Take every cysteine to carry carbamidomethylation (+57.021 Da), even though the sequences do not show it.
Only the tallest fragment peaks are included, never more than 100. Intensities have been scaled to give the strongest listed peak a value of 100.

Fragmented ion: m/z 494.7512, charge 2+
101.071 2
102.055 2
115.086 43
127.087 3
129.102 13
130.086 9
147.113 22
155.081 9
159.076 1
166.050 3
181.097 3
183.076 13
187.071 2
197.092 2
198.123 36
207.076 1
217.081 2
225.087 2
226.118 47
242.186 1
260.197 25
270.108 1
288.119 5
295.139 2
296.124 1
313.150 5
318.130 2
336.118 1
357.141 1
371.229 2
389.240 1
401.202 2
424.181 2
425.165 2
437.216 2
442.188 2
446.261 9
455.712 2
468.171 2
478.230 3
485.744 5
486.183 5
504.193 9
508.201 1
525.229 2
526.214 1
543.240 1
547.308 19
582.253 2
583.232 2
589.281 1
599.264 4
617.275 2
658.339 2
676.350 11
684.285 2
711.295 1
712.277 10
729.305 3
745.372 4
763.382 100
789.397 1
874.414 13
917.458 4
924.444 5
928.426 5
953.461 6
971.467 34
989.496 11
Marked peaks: nothing assigned
Suggested sequence: no peptide assigned
Observed mass: 987.488 Da

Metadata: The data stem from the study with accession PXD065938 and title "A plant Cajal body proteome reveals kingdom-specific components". Taxon: Nicotiana benthamiana. Recorded for this sample: material: leaf nuclear fractions and isolated Cajal bodies; extract: fluorescence-activated sorted nuclei and particles, crosslink reversed; method: label-free, Orbitrap Exploris 480, top20 HCD; pooled peak list. Proteins were cut into peptides with trypsin. Where isotope peaks gave a fragment's charge, it was converted to its singly charged m/z.